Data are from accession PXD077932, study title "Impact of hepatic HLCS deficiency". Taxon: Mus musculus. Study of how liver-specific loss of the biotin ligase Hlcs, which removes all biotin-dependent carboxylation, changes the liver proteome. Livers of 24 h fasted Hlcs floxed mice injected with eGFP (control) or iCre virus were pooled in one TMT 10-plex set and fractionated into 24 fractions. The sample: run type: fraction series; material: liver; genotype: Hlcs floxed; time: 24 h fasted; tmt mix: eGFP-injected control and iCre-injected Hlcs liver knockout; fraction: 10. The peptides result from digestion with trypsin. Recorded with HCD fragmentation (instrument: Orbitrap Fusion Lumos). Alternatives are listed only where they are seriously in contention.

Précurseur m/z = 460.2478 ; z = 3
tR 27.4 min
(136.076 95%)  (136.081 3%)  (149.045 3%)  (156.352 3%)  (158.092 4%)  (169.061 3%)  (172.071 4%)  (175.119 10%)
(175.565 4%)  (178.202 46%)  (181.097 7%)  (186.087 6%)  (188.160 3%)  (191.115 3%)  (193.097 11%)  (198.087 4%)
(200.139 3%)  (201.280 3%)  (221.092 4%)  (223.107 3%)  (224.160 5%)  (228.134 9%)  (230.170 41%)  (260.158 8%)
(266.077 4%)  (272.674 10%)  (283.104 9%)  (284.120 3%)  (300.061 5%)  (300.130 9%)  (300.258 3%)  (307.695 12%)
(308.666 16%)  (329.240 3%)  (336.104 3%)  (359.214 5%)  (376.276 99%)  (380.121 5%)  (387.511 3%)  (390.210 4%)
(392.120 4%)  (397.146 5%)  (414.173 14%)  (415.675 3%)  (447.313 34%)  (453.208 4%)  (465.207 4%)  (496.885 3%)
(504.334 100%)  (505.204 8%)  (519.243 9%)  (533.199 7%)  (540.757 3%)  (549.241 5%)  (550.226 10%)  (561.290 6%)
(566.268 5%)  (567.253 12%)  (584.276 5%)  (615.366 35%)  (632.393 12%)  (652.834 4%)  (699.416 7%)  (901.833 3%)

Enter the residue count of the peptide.
Number of residues: 11.

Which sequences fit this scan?
NGQNLGYQGAK[TMT6plex] (secure)

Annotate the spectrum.
376.28	y_1
447.31	y_2
224.16	y_2++
504.33	y_3
632.39	y_4
172.07	b_2
300.13	b_3
414.17	b_4
584.28	b_6
615.37	y_4-NH3
283.10	b_3-NH3
397.15	b_4-NH3
566.27	b_6-H2O
567.25	b_6-NH3
158.09	internal GQ-CO
186.09	internal GQ
193.10	internal GY-CO
200.14	internal NL-CO
221.09	internal GY
228.13	internal NL
136.08	imm(Y)
230.17	whole tag

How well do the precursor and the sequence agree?
The theoretical value, m/z 460.2474, yields a relative error of +0.9 ppm.